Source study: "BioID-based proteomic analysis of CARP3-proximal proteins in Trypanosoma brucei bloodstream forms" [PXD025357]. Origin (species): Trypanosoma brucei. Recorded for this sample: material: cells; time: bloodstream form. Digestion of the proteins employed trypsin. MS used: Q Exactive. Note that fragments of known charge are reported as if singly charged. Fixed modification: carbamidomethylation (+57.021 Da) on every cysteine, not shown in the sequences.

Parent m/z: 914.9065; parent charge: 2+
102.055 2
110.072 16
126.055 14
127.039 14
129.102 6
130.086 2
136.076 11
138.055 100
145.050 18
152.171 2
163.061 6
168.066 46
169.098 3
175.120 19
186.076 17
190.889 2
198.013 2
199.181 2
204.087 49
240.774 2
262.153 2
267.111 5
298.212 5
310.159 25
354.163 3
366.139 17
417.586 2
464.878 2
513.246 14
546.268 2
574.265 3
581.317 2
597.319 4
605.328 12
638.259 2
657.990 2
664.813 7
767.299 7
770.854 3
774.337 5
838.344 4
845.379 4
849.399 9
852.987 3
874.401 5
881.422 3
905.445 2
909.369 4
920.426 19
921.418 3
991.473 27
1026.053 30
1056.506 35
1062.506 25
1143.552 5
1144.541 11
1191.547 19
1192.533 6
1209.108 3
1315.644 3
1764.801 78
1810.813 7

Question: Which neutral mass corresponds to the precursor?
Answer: 1827.798 Da, found by subtracting 1.00728 from the m/z and multiplying the difference by 2.

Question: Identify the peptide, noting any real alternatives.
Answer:
#1 [-17.0265]-QIEM[+15.9949]HEAAAEDTELSR - 99%

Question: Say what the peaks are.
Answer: 102.055: imm. E, 110.072: imm. H, 175.120: y1, 262.153: y2, 354.163: b3, 574.265: b5-CH4SO, 605.328: y5, 638.259: b5, 664.813: y12(2+), 767.299: b6, 838.344: b7, 845.379: b8-CH4SO, 849.399: y7, 909.369: b8, 920.426: y8, 991.473: y9, 1062.506: y10, 1191.547: y11

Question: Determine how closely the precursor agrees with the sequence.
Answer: The theoretical m/z is 914.9045, which gives an error of +2.2 ppm.